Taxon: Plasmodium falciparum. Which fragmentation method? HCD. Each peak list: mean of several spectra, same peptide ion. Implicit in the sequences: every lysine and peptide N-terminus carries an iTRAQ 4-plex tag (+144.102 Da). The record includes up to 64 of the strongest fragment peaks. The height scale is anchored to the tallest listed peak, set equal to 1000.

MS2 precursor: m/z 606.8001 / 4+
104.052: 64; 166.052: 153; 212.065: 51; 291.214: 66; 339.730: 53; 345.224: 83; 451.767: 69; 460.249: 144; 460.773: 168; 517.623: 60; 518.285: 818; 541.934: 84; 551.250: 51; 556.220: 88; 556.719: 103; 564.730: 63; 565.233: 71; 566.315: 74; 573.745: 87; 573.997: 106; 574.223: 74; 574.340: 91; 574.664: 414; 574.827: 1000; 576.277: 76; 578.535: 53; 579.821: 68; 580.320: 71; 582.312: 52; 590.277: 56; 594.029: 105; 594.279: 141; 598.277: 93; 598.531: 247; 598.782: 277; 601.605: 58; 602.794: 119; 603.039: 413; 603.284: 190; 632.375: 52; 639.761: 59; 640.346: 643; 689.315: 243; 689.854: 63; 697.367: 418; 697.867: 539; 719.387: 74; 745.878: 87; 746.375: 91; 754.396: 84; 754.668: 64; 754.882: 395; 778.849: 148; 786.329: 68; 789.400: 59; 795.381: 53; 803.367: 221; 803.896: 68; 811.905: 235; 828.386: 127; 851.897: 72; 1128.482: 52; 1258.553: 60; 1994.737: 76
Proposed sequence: LSDDNNNNNMIDENNKK
Assignment confidence: 0.99
Elemental formula: C89[13C]9H162N29[15N]3O37S | Matched intensity: 48% | Backbone bonds with an ion: 11 of 16 | Order taken from the database: L1-S2, D4-N5, E13-K16
Peak annotations: 104.05: imm(M), 291.21: y1, 345.22: b2, 451.77: y5-H2O 2+, 460.25: b3, 460.77: y5 2+, 518.29: y6 2+, 566.32: y7-NH3 2+, 574.83: y7 2+, 640.35: y8 2+, 689.32: b5, 697.37: y9 2+, 697.87: y9 2+ iso1, 745.88: y10-NH3 2+, 746.38: y10-NH3 2+ iso1, 754.40: y10 2+, 786.33: b6-NH3, 803.37: b6